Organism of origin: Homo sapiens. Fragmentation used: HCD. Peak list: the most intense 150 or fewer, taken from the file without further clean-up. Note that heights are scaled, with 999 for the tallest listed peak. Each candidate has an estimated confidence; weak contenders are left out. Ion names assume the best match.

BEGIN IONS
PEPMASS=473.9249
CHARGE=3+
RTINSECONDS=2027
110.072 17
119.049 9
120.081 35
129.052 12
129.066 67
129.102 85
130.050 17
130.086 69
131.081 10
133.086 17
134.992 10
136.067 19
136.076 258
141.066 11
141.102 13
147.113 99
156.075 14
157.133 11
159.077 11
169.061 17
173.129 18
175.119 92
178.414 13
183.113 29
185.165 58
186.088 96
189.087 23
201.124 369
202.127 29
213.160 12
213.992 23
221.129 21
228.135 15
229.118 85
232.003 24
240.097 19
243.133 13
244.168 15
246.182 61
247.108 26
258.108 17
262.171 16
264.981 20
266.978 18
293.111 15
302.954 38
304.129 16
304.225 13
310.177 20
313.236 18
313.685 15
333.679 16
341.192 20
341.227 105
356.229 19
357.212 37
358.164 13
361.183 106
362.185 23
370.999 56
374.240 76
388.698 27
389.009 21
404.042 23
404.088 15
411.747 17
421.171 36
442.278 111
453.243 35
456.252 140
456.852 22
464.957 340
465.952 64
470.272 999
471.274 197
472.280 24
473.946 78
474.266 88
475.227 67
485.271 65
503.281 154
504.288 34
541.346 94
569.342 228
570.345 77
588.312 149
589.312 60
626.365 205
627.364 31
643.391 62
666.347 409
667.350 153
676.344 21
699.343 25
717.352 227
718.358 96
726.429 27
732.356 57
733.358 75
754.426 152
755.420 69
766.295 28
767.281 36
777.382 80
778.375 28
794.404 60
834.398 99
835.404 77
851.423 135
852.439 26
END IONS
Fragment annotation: 129.102 y1-18 | 130.086 y1-17 | 136.076 imm Y | 147.113 y1 | 186.088 internal GQ | 201.124 internal EV-28 | 202.127 internal EV-28 13C | 228.135 internal QV | 229.118 internal EV | 240.097 internal EQ-18 | 246.182 y2 | 258.108 internal EQ | 313.236 a3 | 313.685 b6^2+ | 333.679 y5^2+ | 341.227 b3 | 356.229 y3-18 | 357.212 y3-17 | 374.240 y3 | 388.698 y6-18^2+ | 421.171 internal QYE | 442.278 a4 | 453.243 b4-17 | 470.272 b4 | 471.274 b4 13C | 472.280 b4 13C2 | 485.271 y4-18 | 503.281 y4 | 504.288 y4 13C | 541.346 a5 | 569.342 b5 | 570.345 b5 13C | 626.365 b6 | 627.364 b6 13C | 666.347 y5 | 667.350 y5 13C | 726.429 a7 | 754.426 b7 | 777.382 y6-17 | 794.404 y6 | 834.398 y7-17 | 835.404 y7-17 13C | 851.423 y7
What it could be:
* RLAEVGQYEQVK [0.99]
Modified residues: none
Molecular formula: C62H102N18O20
Theoretical neutral mass: 1418.7518 Da
Precursor error: +0.8 ppm
Intensity explained: 64%
Protein: CCR4-NOT transcription complex subunit 1 (CNOT1, A5YKK6)
Protein positions: 459-470
Neutral mass: 1418.753 Da
Order not shown by the fragments: R1-A3